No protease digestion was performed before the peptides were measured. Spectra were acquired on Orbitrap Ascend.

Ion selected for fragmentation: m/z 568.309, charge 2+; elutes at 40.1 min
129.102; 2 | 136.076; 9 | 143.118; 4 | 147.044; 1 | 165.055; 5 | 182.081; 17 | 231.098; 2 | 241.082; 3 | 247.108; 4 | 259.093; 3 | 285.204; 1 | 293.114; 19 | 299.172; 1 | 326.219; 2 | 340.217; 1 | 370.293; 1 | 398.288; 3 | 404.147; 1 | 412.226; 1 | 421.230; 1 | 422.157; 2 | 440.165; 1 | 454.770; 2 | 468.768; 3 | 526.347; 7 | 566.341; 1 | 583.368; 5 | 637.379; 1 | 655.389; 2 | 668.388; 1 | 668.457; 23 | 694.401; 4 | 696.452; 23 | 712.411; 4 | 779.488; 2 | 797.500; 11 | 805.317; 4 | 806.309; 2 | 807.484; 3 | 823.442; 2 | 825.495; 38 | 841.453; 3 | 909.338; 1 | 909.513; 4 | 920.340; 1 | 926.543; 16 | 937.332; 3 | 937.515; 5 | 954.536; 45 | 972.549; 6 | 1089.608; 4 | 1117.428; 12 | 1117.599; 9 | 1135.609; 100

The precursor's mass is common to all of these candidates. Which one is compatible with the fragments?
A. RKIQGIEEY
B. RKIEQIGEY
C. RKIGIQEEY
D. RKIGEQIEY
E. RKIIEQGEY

Which one? A, RKIQGIEEY.

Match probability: 99%
Identified fragments: 136.076 = Imm-Y; 182.081 = y1; 231.098 = internal EE-CO; 241.082 = internal EE-H2O; 259.093 = internal EE; 285.204 = b2; 293.114 = y2-H2O; 299.172 = internal IQG; 340.217 = b6-NH3^2; 370.293 = a3; 398.288 = b3; 422.157 = y3-H2O; 440.165 = y3; 468.768 = b8-H2O^2; 526.347 = b4; 566.341 = b5-NH3; 583.368 = b5; 668.457 = a6; 696.452 = b6; 797.500 = a7; 807.484 = b7-H2O; 825.495 = b7; 926.543 = a8; 937.515 = b8-NH3; 954.536 = b8; 1135.609 = precursor